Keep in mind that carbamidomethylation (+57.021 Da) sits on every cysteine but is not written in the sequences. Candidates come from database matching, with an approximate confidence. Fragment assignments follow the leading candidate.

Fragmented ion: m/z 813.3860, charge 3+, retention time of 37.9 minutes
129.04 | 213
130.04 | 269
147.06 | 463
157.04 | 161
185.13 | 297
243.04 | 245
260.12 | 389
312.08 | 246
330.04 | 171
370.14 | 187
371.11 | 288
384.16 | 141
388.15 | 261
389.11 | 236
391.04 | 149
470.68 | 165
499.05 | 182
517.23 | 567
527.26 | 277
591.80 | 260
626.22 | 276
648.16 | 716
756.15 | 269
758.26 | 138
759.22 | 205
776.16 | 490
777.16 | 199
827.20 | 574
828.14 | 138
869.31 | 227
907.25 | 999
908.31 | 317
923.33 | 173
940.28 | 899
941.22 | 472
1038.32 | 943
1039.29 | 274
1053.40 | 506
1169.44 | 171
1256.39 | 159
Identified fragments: 147.06 -> y1 | 260.12 -> y2 | 388.15 -> y3 | 517.23 -> y4 | 648.16 -> y5 | 776.16 -> y6 | 907.25 -> y7 | 1038.32 -> y8 | 1169.44 -> y9 | 1256.39 -> y10 | 384.16 -> b4 | 756.15 -> b7 | 827.20 -> b8 | 940.28 -> b9 | 470.68 -> b9^2 | 1053.40 -> b10 | 527.26 -> b10^2 | 591.80 -> b11^2 | 243.04 -> y2-NH3 | 370.14 -> y3-H2O | 371.11 -> y3-NH3 | 499.05 -> y4-H2O | 758.26 -> y6-H2O | 759.22 -> y6-NH3 | 923.33 -> b9-NH3 | 626.22 -> b12-H2O^2 | 157.04 -> a2 | 777.16 -> y6+i | 828.14 -> b8+i | 908.31 -> y7+i | 941.22 -> b9+i | 1039.29 -> y8+i
Best match: ALAQQEDALLESMMMQMEQIK (confidence 0.99)
PTMs: none | Calculated mass: 2437.1361 Da | Share of listed intensity explained: 86% | Bond coverage: 15 of 20 | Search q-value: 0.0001 | Protein match: Kinesin-like protein Klp61F (Klp61F, P46863) | Position in protein: 717-737 | Order taken from the database: A1-Q4, Q5-D7

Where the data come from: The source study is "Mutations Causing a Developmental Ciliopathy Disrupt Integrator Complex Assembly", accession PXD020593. The study covers Drosophila melanogaster and Homo sapiens. Protein cleavage by trypsin. MS used: Orbitrap Fusion. Expect fragment mass errors of up to 0.5 m/z.